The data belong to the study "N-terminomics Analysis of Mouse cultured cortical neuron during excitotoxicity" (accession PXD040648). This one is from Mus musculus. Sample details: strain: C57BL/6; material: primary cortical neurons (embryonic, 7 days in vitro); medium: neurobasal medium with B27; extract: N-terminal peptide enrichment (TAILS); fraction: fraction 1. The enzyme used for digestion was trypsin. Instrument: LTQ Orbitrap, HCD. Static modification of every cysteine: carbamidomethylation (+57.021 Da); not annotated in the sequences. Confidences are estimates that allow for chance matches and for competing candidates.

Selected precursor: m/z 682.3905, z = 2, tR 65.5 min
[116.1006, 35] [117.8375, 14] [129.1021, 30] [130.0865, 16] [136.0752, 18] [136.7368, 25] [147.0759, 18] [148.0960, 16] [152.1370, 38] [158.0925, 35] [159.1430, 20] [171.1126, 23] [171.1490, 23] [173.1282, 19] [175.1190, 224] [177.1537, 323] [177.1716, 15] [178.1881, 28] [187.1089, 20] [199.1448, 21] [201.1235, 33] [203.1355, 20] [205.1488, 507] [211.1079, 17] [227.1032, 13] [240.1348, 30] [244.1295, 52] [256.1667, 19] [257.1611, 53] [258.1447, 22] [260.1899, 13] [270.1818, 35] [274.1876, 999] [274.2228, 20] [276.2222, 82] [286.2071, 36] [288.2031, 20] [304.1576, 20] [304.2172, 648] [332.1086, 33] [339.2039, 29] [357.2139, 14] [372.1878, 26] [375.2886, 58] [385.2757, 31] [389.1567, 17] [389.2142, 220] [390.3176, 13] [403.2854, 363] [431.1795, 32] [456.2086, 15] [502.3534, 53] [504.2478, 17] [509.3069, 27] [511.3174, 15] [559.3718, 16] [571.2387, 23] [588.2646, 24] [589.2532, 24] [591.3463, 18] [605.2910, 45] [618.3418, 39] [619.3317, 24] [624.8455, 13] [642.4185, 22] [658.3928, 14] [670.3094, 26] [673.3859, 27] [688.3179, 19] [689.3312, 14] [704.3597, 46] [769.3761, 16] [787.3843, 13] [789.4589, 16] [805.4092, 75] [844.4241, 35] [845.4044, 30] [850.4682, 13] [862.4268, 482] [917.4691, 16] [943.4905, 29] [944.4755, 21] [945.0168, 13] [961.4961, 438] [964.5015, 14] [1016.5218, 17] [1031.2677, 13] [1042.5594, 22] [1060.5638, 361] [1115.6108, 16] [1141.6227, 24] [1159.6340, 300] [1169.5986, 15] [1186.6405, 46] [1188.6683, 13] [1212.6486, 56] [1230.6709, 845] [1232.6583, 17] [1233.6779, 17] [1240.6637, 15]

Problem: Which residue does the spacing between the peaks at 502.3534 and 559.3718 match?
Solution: They sit 57.0184 apart, and that matches glycine (G) (residue mass 57.0215).

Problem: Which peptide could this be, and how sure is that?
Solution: (me2+4)-TAVVVGTVTDDVR (prob. 90%)

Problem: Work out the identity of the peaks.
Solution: 158.0925 [y1-NH3], 171.1126 [internal AV], 171.1490 [internal VV-CO], 173.1282 [internal TV-CO], 175.1190 [y1], 177.1537 [a2], 199.1448 [internal VV], 201.1235 [internal TV], 205.1488 [b2], 240.1348 [internal VGT-H2O], 256.1667 [internal VVG], 257.1611 [y2-NH3], 258.1447 [internal VGT], 270.1818 [internal AVV], 274.1876 [y2], 276.2222 [a3], 286.2071 [b3-H2O], 304.2172 [b3], 332.1086 [internal TDD], 357.2139 [internal VVGT], 372.1878 [y3-NH3], 375.2886 [a4], 385.2757 [b4-H2O], 389.2142 [y3], 403.2854 [b4], 431.1795 [internal VTDD], 502.3534 [b5], 559.3718 [b6], 588.2646 [y5-NH3], 605.2910 [y5], 642.4185 [b7-H2O], 673.3859 [parent-H2O^2], 704.3597 [y6], 805.4092 [y7], 844.4241 [y8-H2O], 845.4044 [y8-NH3], 862.4268 [y8], 943.4905 [y9-H2O], 944.4755 [y9-NH3], 961.4961 [y9], 1042.5594 [y10-H2O], 1060.5638 [y10], 1141.6227 [y11-H2O], 1159.6340 [y11], 1212.6486 [y12-H2O], 1230.6709 [y12]

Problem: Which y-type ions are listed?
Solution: y1, y2, y3, y5, y6, y7, y8, y9, y10, y11 and y12.

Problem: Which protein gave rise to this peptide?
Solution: Large ribosomal subunit protein eL18 (Rpl18, P35980), residues 79 to 91.